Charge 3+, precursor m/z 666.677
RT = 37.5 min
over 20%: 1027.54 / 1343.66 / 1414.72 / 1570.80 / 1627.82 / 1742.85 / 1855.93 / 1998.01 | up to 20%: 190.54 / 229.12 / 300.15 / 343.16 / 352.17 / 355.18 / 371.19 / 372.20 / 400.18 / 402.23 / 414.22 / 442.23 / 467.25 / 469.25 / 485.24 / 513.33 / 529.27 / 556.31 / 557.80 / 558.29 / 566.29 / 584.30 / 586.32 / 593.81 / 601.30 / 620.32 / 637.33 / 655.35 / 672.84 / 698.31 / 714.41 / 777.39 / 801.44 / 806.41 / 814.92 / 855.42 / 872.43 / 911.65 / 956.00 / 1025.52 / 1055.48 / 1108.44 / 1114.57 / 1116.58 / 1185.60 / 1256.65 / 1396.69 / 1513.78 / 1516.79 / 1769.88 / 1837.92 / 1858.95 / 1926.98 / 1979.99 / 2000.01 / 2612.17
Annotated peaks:
402.23,y4+
586.32,y6+ +PS
714.41,y7+ +K
801.44,y8+ +S
1027.54,y10+ +PE
1114.57,y11+ +S
1185.60,y12+ +A
1256.65,y13+ +A
1343.66,y14+ +S
1414.72,y15+ +A
1513.78,y16+ +V
1570.80,y17+ +G
1627.82,y18+ +G
1742.85,y19+ +D
1855.93,y20+ +L
1926.98,y21+ +A
371.19,b4+
485.24,b6+ +GG
584.30,b7+ +V
620.32,y13-NH3++
1396.69,y15-H2O+
777.39,y17-NH3++
1837.92,y20-H2O+
566.29,b7-H2O+
637.33,b8-H2O+
556.31,a7+
1998.01,p+
229.12,internal LD
300.15,internal ALD
442.23,internal PESK
Best match: AALDGGVASAASPESKPSPGTK - very high, 99%
Calculated monoisotopic mass: 1997.0065 Da | Bonds covered: 16 of 21 | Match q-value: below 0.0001 | Source protein: Beta/gamma crystallin domain-containing protein 1 (CRYBG1, Q9Y4K1) | Residues: 472-493 | Taxon: Homo sapiens | Measured neutral mass: 1997.009 Da

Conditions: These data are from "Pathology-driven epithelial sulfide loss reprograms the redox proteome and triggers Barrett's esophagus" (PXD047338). organism=Homo sapiens. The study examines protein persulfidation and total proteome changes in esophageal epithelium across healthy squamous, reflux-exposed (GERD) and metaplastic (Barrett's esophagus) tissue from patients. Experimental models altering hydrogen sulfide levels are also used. The sample: material: esophageal biopsy. The proteins were cleaved with trypsin. Analysis was carried out on timsTOF Pro 2.